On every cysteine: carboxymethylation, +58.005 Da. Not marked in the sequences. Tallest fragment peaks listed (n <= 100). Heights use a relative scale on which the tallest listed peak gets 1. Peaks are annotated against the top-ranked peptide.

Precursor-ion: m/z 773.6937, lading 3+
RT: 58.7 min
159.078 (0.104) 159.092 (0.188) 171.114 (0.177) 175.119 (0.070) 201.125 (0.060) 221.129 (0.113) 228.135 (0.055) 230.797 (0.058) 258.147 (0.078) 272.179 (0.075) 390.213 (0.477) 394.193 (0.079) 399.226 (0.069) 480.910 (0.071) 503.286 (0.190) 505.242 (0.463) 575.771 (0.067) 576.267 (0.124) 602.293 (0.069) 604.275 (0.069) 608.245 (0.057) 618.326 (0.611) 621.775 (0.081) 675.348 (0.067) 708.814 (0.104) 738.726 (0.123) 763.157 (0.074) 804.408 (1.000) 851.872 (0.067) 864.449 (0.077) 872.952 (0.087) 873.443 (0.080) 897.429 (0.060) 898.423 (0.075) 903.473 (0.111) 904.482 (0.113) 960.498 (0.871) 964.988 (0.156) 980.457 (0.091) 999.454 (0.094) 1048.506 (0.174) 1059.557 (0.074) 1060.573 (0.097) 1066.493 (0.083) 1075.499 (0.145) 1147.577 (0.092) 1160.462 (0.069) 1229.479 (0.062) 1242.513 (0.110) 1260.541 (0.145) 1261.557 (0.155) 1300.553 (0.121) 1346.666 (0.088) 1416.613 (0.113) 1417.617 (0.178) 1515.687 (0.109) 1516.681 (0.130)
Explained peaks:
y1: 175.119
y4: 390.213
y5: 505.242
y6: 618.326
y7: 804.408
y8: 903.473
y9: 960.498
y10: 1059.557
b2: 171.114
b3: 258.147
b12: 1260.541
b14: 1416.613
b14++: 708.814
b15: 1515.687
y7-NH3++: 394.193
b10-H2O: 980.457
b12-H2O: 1242.513
int(AS): 159.078
int(TV): 201.125
imm(W): 159.092
y8 isotope: 904.482
b14 isotope: 1417.617
b15 isotope: 1516.681
Ranked matches: {"VASEQSSHATCTVGVWIDAGSR": "fairly confident"}
Mods: only the fixed ones | Molecular formula: C96H151N29O36S | Calculated mass: 2318.0597 Da | Precursor error: -0.2 ppm | Intensity explained: 63% | Bond coverage: 10 of 21 | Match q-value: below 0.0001 | Observed mass: 2318.059 Da

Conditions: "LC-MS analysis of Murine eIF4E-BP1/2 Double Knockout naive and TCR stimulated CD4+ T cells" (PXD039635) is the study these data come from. Origin (species): Mus musculus. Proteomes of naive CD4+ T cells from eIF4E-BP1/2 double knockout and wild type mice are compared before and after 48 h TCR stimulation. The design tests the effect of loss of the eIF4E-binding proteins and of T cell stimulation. Digested with trypsin. The instrument used was Orbitrap Fusion.